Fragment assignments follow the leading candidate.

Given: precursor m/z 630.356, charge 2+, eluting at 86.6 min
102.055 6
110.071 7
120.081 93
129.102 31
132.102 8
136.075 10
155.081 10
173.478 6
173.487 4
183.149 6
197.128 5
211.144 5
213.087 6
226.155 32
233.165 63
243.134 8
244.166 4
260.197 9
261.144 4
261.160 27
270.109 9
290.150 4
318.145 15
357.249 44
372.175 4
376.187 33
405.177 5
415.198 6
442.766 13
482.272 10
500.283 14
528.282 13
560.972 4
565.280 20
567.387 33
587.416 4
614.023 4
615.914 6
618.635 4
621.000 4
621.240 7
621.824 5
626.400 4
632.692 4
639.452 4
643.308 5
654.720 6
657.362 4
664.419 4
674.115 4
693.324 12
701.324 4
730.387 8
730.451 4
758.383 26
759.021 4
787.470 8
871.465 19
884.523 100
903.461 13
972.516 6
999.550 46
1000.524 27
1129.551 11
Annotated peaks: 132.102 -> y1 +L; 260.197 -> y2 +K; 357.249 -> y3 +P; 567.387 -> y5 +PL; 730.451 -> y6 +Y; 787.470 -> y7 +G; 884.523 -> y8 +P; 442.766 -> y8(2+); 999.550 -> y9 +D; 500.283 -> y9(2+); 261.160 -> b2 +FL; 376.187 -> b3 +D; 693.324 -> b6 +PGY; 903.461 -> b8 +PL; 233.165 -> a2; 155.081 -> internal-PG; 183.149 -> internal-PL-CO; 211.144 -> internal-PL; 213.087 -> internal-DP; 226.155 -> internal-PK; 270.109 -> internal-DPG; 318.145 -> internal-PGY; 415.198 -> internal-PGYP; 528.282 -> internal-PGYPL; 120.081 -> F immonium; 136.075 -> Y immonium
Best hit: FLDPGYPLPKL [99%]
Modifications: none
Calculated monoisotopic mass: 1258.6962 Da
Backbone bonds with an ion: 8 of 10
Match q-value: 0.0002
Species: Homo sapiens
Precursor neutral mass: 1258.697 Da
Order not fixed by the main ion series: F1-L2, P7-L8

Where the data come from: Biological source: Homo sapiens. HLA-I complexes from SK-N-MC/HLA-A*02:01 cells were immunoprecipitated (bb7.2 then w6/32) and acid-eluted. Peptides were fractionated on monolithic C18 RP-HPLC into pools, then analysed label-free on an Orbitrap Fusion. Recorded for this sample: run type: fraction series; strain: SK-N-MC expressing HLA-A*02:01; material: cells; health: Ewing sarcoma; treatment: interferon gamma; dose: 100 IU/mL; time: 24 h; extract: HLA class I peptides (bb7.2 immunoprecipitation); fraction: 1. Digestion protocol: none (no protease). Spectra from Orbitrap Fusion, fragmentation method HCD.